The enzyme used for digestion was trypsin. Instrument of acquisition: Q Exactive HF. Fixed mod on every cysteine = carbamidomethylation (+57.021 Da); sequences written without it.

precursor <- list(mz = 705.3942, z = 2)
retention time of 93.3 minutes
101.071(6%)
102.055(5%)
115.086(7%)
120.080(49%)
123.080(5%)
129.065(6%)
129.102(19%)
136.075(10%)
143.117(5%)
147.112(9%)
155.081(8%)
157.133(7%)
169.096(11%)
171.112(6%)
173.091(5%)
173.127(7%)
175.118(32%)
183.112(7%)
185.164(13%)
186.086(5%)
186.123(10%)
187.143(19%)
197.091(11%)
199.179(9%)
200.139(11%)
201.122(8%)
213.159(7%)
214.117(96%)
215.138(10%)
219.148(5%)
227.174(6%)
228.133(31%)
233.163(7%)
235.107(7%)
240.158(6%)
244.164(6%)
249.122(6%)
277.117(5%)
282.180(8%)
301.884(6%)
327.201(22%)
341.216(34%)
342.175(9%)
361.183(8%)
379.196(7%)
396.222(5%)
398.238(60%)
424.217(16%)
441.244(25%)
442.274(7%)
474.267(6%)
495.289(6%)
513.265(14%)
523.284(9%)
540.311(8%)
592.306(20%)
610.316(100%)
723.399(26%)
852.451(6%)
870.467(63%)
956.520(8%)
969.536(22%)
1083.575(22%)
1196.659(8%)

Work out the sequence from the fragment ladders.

The precursor at m/z 705.3942, charge 2+, has a neutral mass of 1408.774 Da.

From the C-terminus, the y series, with water plus one proton (19.018) as its origin:
y1 147.112: +128.094 = K
y2 244.164: +97.052 = P
y3 341.216: +97.052 = P
y4 398.238: +57.022 = G
y5 513.265: +115.027 = D
y6 610.316: +97.051 = P
y7 723.399: +113.083 = L/I
y8 870.467: +147.068 = F
y9 969.536: +99.069 = V
y10 1083.575: +114.039 = N
y11 1196.659: +113.084 = L/I
Difference between MH+ and the last y ion: 213.12 = possibly G + R, or N + V (order not shown)

b ladder from the N-terminus, baseline proton = 1.007:
b2 214.117: +213.110 = possibly G + R, or N + V (order not shown)
b3 327.201: +113.084 = L/I
b4 441.244: +114.043 = N
b5 540.311: +99.067 = V

Sequence with mass gaps: [213.110 Da]LNVFLPDGPPK. Leu and Ile weigh the same, so both are written L.

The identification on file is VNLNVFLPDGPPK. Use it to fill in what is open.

The gap of 213.110 is VN, calculated 213.111.
Whole peptide: calculated 1408.771 Da, measured 1408.774.

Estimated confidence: 0.99
Identified fragments:
- imm F, 120.080
- y1-H2O, 129.102
- y1, 147.112
- int(GP), 155.081
- a2, 186.123
- b2-NH3, 197.091
- int(NL-CO), 200.139
- b2, 214.117
- int(NL), 228.133
- y2, 244.164
- b3, 327.201
- y3, 341.216
- int(NLN), 342.175
- int(NVF), 361.183
- y4, 398.238
- b4-NH3, 424.217
- b4, 441.244
- int(LNVF), 474.267
- y5, 513.265
- b5-NH3, 523.284
- b5, 540.311
- y6-H2O, 592.306
- y6, 610.316
- y7, 723.399
- y8-H2O, 852.451
- y8, 870.467
- y9, 969.536
- y10, 1083.575
- y11, 1196.659